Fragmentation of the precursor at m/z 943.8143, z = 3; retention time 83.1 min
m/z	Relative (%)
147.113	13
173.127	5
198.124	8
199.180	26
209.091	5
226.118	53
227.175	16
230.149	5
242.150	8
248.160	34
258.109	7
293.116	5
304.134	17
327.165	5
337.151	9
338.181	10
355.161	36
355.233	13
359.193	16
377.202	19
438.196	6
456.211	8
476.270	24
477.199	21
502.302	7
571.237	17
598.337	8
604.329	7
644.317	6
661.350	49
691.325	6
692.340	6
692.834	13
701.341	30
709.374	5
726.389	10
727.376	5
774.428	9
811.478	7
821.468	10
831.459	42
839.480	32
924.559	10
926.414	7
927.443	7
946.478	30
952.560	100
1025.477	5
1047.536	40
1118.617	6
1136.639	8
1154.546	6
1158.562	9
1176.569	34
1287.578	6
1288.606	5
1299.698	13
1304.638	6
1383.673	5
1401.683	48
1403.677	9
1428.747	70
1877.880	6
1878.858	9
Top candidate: LLQFLSHIPSYEPQETDGLGQVETK (99%)
Modifications: none
Chemical formula: C127H197N31O42
Precursor mass error: -0.8 ppm
Matched intensity: 87%
Backbone bonds with an ion: 20 of 24
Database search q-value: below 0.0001
Organism: Bos taurus
Order not fixed by the main ion series: L5-H7, P9-S10
What each peak is: 147.113 [y1], 198.124 [internal-PQ-CO], 199.180 [a2], 226.118 [internal-PQ], 227.175 [b2], 230.149 [y2-H2O], 242.150 [internal-LQ], 248.160 [y2], 258.109 [internal-QE], 337.151 [internal-EPQ-H2O], 338.181 [internal-LSH], 355.161 [internal-EPQ], 355.233 [b3], 359.193 [y3-H2O], 377.202 [y3], 456.211 [internal-PQET], 476.270 [y4], 477.199 [internal-PSYE], 502.302 [b4], 571.237 [internal-PQETD], 604.329 [y5], 644.317 [y6-NH3], 661.350 [y6], 692.340 [y13-H2O++], 692.834 [y13-NH3++], 701.341 [y13++], 774.428 [y7], 811.478 [a7], 821.468 [b7-H2O], 831.459 [y8], 839.480 [b7], 924.559 [a8], 946.478 [y9], 952.560 [b8], 1047.536 [y10], 1136.639 [b10], 1158.562 [y11-H2O], 1176.569 [y11], 1299.698 [b11], 1304.638 [y12], 1383.673 [y13-H2O], 1401.683 [y13], 1428.747 [b12], 1877.880 [y17]

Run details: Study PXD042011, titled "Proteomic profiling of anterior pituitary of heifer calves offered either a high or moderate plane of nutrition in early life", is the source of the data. Sample species: Bos taurus. Experimental condition: material: anterior pituitary; time: 21 weeks of age. Proteolysis was carried out with trypsin. Fragmentation by HCD; spectra measured on Q Exactive HF.